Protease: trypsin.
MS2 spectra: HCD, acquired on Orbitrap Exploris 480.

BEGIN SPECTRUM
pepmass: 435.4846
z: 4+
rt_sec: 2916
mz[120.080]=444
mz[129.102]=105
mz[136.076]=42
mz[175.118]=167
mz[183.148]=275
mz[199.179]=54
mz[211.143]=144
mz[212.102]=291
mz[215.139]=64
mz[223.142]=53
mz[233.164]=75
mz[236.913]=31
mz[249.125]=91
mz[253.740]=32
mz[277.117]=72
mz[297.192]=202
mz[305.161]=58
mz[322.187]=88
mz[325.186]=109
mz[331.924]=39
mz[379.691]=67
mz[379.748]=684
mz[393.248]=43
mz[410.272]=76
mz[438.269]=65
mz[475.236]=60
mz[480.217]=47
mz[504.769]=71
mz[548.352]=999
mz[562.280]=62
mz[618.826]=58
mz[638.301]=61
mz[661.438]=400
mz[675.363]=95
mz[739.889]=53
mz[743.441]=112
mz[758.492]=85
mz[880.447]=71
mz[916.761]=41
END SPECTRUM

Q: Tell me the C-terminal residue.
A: Residue: arginine (R).

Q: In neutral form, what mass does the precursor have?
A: The calculation (m/z − 1.00728) × 4 returns 1737.909 Da.

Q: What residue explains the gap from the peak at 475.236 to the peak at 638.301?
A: The residue mass of tyrosine (Y) is 163.063, which matches the gap of 163.065.

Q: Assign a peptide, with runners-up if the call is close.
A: LFELLDKEIYHYR
ID confidence: confident, 99%

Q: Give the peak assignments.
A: 120.080 imm F; 136.076 imm Y; 175.118 y1; 233.164 a2; 475.236 y3; 504.769 y7^2; 562.280 y8^2; 618.826 y9^2; 638.301 y4; 675.363 y10^2; 739.889 y11^2; 880.447 y6

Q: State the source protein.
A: Chromatin-remodeling complex ATPase chain isw-1 (isw-1, P41877), residues 736 to 748.

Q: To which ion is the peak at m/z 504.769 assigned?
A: What appears at m/z 504.769 is y7^2, namely the last 7 residues (KEIYHYR), charge 2+.